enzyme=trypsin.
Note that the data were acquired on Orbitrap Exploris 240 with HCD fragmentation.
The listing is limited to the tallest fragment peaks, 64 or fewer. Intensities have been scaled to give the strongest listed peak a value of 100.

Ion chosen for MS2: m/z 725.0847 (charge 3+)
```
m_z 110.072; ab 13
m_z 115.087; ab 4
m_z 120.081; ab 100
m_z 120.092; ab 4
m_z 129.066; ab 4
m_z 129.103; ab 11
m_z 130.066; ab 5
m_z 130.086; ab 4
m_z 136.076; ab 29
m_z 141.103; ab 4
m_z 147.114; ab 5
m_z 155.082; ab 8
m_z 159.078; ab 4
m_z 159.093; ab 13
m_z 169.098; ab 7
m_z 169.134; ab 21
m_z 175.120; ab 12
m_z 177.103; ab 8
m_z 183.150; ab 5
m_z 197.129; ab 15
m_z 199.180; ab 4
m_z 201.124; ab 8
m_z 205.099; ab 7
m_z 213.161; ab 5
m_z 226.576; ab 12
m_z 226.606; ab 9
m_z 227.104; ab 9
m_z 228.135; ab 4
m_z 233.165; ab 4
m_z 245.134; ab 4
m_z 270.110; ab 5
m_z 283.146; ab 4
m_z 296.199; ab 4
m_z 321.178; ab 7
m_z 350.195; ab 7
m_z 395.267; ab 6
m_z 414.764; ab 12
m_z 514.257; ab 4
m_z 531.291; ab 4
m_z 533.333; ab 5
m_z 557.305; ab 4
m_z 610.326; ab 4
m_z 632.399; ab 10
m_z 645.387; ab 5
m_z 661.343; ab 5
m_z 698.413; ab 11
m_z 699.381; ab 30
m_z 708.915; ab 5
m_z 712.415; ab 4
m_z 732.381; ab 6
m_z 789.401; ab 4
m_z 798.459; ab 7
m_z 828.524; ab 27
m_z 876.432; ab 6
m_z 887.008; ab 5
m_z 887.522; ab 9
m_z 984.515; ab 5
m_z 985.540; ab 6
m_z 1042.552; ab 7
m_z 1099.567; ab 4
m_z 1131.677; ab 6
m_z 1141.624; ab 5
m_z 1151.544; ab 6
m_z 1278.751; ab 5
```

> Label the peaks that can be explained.
110.072 → imm(H)
120.081 → imm(F)
129.103 → y1-H2O
130.086 → y1-NH3
147.114 → y1
177.103 → a2
205.099 → b2
296.199 → internal VPV
321.178 → y3
395.267 → internal VPVV
414.764 → y8^2
514.257 → b5-H2O
533.333 → y5
632.399 → y6
828.524 → y8
887.008 → y16^2
1042.552 → b9
1099.567 → b10
1131.677 → y11
1278.751 → y12

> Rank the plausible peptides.
FGPVMLLHFGFVPVVVISSK
P(correct): 99%

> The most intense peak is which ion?
That peak, m/z 120.081, is imm(F): the immonium ion of phenylalanine.